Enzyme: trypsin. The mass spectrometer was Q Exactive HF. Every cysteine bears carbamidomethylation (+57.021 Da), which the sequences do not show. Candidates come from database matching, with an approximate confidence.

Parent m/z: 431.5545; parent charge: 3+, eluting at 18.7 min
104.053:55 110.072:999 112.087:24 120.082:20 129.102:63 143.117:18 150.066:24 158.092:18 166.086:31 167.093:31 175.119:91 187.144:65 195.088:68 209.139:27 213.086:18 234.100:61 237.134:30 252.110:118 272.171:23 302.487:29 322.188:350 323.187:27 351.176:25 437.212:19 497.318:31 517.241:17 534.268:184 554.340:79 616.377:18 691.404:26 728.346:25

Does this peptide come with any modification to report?
No modifications to list.

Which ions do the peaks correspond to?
{"110.072": "imm H", "322.188": "y2", "534.268": "y4", "252.110": "b3", "175.119": "y1", "195.088": "int GH", "234.100": "b3-H2O", "167.093": "int GH-CO", "237.134": "int HV", "209.139": "int HV-CO", "351.176": "b4", "728.346": "y6", "112.087": "imm R-NH3", "120.082": "imm F", "437.212": "y3", "158.092": "y1-NH3", "213.086": "int PD", "517.241": "y4-NH3"}

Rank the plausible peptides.
GGHVTIGHPDFR
Confidence in the match: 0.99

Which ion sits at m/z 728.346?
The m/z 728.346 peak is y6, meaning the last 6 residues (GHPDFR), charge 1+.

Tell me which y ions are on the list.
y1, y2, y3, y4 and y6.

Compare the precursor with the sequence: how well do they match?
Taking 431.5547 as the calculated m/z, the error equals -0.4 ppm.